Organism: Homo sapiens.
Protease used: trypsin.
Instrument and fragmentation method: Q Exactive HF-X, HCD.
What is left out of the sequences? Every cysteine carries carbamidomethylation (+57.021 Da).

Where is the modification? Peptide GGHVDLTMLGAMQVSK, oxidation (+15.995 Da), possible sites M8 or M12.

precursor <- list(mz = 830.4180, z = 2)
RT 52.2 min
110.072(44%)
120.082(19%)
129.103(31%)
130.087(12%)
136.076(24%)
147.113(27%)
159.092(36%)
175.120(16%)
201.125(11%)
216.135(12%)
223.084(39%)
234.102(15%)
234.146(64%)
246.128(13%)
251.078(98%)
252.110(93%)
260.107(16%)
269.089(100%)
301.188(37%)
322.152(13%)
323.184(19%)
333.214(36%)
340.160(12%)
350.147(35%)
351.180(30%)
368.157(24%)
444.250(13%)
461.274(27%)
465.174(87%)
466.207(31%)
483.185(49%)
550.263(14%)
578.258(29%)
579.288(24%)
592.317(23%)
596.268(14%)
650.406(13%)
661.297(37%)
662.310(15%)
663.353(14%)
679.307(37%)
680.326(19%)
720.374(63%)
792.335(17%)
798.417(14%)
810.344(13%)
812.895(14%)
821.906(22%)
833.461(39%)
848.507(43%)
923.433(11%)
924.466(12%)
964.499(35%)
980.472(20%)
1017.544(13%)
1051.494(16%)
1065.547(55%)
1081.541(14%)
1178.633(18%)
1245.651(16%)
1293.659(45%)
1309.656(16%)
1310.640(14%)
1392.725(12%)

Assigned site M8: GGHVDLTM[Oxidation]LGAMQVSK. Modification at M8 explains y5 at 592.317, y7 at 720.374 and y8 at 833.461; modification at M12 does not.

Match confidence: almost certain, 99%
Peak labels: 147.113 y1, 234.146 y2, 333.214 y3, 461.274 y4, 592.317 y5, 663.353 y6, 720.374 y7, 833.461 y8, 1081.541 y10, 1309.656 y12, 252.110 b3, 351.180 b4, 466.207 b5, 579.288 b6, 129.103 y1-H2O, 130.087 y1-NH3, 216.135 y2-H2O, 444.250 y4-NH3, 1017.544 y10-CH4SO, 1245.651 y12-CH4SO, 234.102 b3-H2O, 323.184 a4, 798.417 prec-CH4SO 2+, 821.906 prec-NH3 2+, 260.107 GAM internal, 110.072 imm(H)